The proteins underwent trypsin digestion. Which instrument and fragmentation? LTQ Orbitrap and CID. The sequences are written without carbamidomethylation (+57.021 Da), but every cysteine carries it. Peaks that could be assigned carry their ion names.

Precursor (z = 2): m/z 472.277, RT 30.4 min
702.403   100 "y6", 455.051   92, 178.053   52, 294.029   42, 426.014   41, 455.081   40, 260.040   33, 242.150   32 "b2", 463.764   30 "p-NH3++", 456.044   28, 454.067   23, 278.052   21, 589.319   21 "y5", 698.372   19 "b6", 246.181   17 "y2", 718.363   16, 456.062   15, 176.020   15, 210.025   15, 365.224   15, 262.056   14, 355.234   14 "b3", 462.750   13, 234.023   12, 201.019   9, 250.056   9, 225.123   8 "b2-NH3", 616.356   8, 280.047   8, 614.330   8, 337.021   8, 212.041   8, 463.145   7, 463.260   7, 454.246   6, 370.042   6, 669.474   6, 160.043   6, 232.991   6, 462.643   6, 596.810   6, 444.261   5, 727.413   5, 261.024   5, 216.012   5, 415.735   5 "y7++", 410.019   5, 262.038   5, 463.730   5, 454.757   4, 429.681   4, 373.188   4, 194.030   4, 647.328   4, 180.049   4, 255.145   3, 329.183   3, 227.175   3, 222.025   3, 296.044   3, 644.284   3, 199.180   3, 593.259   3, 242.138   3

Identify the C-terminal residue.
Lysine, i.e. K.

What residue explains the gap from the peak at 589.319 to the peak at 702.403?
The distance between the peaks is 113.084, which fits the residue mass of leucine or isoleucine (L/I), 113.084.

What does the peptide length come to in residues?
Number of residues: 8.

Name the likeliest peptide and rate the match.
LQLLDDVK
Est. probability: 0.90

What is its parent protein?
GTPases (Dynamin-related) (SAMEA70245418_01047, A0A7I8NK77), residues 973 to 980; the same sequence is also encoded elsewhere (other genes: 24).

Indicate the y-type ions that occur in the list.
y2, y5, y6 and y7.

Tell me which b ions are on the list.
b2, b3 and b6.

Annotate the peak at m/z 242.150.
m/z 242.150 represents b2, namely the first 2 residues (LQ), charge 1+.